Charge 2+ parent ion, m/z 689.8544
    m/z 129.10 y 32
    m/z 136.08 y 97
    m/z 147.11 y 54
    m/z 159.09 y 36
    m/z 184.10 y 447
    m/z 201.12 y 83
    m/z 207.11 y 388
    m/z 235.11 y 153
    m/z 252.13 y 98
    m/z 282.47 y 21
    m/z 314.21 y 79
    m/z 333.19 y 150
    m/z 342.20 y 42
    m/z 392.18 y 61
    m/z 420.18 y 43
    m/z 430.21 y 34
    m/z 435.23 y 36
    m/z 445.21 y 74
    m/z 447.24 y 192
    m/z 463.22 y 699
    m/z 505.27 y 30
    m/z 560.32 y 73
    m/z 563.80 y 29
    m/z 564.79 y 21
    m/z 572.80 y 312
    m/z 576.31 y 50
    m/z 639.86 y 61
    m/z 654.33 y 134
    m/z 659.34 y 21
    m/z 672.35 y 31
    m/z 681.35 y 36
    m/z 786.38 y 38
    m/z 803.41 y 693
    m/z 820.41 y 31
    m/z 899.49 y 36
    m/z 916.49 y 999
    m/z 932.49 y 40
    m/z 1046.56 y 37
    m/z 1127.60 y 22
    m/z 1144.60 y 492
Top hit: AYK(+100.02)IDQLNWK
ID confidence: 99%
Modified residues: succinylation on K3 | Chemical formula: C64H95N15O19 | Calculated mass: 1377.6929 Da | Precursor error: +1.0 ppm | Matched intensity: 83% | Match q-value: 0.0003 | Neutral mass: 1377.694 Da
Peak labels:
ion	m/z
y7	916.49
b3	463.22
y6	803.41
y8	1144.60
a2	207.11
y8 2+	572.80
y3	447.24
b2	235.11
y2	333.19
y9 2+	654.33
imm Y	136.08
K(+100.02)I-CO internal	314.21
b3-H2O	445.21
y4	560.32
YK(+100.02) internal	392.18
y1	147.11
b4	576.31
K(+100.02)I internal	342.20
y6-NH3	786.38
precursor-NH3 2+	681.35
a3	435.23
imm W	159.09
y3-NH3	430.21
y1-H2O	129.10
YK(+100.02)I internal	505.27
y8-H2O 2+	563.80

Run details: The sample originates from Saccharomyces cerevisiae. Conditions of this sample: material: mitochondria (mitoplasts); genotype: wild type; extract: anti-succinyllysine enrichment. Digestion was done with trypsin. Instrument and fragmentation method: LTQ Orbitrap Elite, HCD.